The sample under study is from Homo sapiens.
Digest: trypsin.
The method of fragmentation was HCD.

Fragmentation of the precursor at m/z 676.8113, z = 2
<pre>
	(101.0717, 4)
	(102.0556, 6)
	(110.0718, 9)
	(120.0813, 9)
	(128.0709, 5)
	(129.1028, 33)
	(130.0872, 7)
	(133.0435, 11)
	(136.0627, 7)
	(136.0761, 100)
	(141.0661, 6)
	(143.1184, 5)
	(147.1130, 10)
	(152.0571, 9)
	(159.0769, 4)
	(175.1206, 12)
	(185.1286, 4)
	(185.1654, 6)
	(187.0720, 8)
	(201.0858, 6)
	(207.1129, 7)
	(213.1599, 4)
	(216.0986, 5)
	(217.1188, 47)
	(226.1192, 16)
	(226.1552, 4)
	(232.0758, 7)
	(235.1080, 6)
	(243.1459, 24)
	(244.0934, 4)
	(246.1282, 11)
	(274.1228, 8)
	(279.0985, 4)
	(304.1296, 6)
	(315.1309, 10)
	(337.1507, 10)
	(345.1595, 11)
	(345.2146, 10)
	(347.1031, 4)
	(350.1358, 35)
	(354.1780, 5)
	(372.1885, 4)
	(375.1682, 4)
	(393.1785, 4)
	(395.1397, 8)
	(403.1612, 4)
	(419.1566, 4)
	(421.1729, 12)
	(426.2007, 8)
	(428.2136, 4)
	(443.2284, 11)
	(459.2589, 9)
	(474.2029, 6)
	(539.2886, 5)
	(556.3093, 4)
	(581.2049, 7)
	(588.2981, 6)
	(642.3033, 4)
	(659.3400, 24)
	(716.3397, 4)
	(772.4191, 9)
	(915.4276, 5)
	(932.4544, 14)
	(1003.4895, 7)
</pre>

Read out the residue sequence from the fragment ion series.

The precursor m/z of 676.8113 at charge 2+ translates to a neutral mass of 1351.608 Da.

y ions in order from the C-terminus, measured from water plus a proton (19.018):
y2 217.1188: +198.1010 = a gap that may be P + T (this step gives no order)
y3 345.2146: +128.0958 = K
y4 459.2589: +114.0443 = N
y5 588.2981: +129.0392 = E
y6 659.3400: +71.0419 = A
y7 772.4191: +113.0791 = L/I
y8 932.4544: +160.0353 = C(+57.02)
y9 1003.4895: +71.0351 = A
Whole peptide (MH+) minus the last y ion: 349.13 = a gap that may be W + Y (this step gives no order)

b ions in order from the N-terminus, measured from a proton (1.007):
b 187.0720: +186.0647 = a gap that may be W, or A + D, or E + G (this step gives no order)
b 350.1358: +163.0638 = Y
b 421.1729: +71.0371 = A
b 581.2049: +160.0320 = C(+57.02)

These steps get as far as (186.0647 Da)YAC[Carbamidomethyl]LAENK(198.1010 Da), leaving the gaps open. L = Leu or Ile.

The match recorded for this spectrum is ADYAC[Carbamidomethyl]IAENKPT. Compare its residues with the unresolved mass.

AD weighs 186.064, for the gap of 186.0647.
PT weighs 198.100, for the gap of 198.1010.
Whole peptide: calculated 1351.608 Da, measured 1351.608.

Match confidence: 0.99
Peak assignments:
102.06,y1-H2O
133.04,imm. C(cam)
136.08,imm. Y
159.08,a2
185.13,int. IA
187.07,b2
201.09,int. AE
207.11,int. YA-CO
216.10,int. EN-CO
217.12,y2
226.16,int. KP
232.08,int. AC[Carbamidomethyl]
235.11,int. YA
243.15,int. NK
244.09,int. EN
246.13,int. C[Carbamidomethyl]I-CO
274.12,int. C[Carbamidomethyl]I
279.10,int. DY
315.13,int. AEN
345.16,int. AC[Carbamidomethyl]I
345.21,y3
350.14,b3
354.18,int. ENK-H2O
372.19,int. ENK
393.18,a4
395.14,int. YAC[Carbamidomethyl]
403.16,b4-H2O
421.17,b4
428.21,int. IAEN
443.23,int. AENK
459.26,y4
474.20,int. C[Carbamidomethyl]IAE
581.20,b5
588.30,y5
659.34,y6
772.42,y7
915.43,y8-NH3
932.45,y8
1003.49,y9